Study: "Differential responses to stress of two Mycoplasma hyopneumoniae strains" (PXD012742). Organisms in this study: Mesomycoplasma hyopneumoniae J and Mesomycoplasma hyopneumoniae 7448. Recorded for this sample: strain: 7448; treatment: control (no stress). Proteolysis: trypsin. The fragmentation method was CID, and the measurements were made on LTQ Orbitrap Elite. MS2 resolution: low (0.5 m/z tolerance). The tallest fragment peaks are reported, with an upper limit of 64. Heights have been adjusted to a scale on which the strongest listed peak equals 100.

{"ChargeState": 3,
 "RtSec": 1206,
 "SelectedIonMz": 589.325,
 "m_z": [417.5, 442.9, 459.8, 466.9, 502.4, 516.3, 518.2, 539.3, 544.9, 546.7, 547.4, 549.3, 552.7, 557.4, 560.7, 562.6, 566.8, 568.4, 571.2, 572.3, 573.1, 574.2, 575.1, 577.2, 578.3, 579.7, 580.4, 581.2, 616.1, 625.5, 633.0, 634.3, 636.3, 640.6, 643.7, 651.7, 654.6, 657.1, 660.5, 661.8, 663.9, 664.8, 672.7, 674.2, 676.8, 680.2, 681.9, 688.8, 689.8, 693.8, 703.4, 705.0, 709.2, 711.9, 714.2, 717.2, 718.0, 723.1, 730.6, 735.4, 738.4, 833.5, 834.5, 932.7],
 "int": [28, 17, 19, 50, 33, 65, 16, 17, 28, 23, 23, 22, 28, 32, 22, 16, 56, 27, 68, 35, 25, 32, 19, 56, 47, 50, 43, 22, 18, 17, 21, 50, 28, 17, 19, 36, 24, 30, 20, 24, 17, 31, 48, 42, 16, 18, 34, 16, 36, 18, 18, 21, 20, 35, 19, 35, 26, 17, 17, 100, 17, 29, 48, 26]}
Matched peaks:
* 417.5 = b8²⁺
* 466.9 = b9²⁺
* 516.3 = b10²⁺
* 547.4 = y4
* 566.8 = b11²⁺
* 634.3 = y5
* 651.7 = y12²⁺
* 735.4 = y6
* 833.5 = b8
* 834.5 = y7
* 932.7 = b9
Rank 1: ITHIPTGIVVTSQDER - very high, 99%
PTMs: none
Calculated monoisotopic mass: 1764.9370 Da
Explained intensity: 27%
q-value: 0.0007
Source protein: Peptide chain release factor 1 (prfA, Q4AAJ5)
Protein positions: 249-264
Precursor neutral mass: 1764.953 Da